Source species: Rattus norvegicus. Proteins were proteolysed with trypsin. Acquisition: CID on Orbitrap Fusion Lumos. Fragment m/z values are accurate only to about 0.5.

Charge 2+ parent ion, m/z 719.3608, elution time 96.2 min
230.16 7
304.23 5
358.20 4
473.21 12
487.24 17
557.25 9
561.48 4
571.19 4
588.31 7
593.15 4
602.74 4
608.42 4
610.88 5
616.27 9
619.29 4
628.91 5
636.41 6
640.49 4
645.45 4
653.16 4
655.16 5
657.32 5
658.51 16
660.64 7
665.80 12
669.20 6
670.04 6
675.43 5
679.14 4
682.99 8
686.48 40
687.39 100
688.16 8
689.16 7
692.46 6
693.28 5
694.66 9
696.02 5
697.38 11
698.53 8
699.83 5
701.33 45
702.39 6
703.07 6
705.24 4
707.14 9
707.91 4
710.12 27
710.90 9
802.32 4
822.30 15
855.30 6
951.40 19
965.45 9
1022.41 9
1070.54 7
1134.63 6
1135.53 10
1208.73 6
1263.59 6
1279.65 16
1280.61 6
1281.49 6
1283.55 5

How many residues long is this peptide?
The peptide has 11 residues.

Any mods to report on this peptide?
Yes. The peptide carries the following: a TMT 6/10/11-plex tag on the N-terminus.

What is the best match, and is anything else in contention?
(tmt)-GGEYGEEALQR, probability 99%

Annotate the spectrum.
m/z 710.12: precursor-H2O++
m/z 951.40: b7
m/z 487.24: y4
m/z 822.30: b6
m/z 473.21: b3
m/z 1135.53: b9
m/z 1022.41: b8
m/z 965.45: y8
m/z 616.27: y5
m/z 636.41: b4
m/z 1263.59: b10
m/z 675.43: b5-H2O
m/z 693.28: b5
m/z 802.32: y7
m/z 619.29: b4-NH3
m/z 608.42: a4

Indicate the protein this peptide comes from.
Hemoglobin subunit alpha-1/2 (Hba1, P01946), residues 22 to 32 (other genes whose proteins hold it: 4).

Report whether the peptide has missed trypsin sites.
There are none.

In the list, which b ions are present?
b3, b4, b5, b6, b7, b8, b9 and b10.

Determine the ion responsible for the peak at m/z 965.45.
The signal at m/z 965.45 corresponds to y8, namely the last 8 residues (YGEEALQR), charge 1+.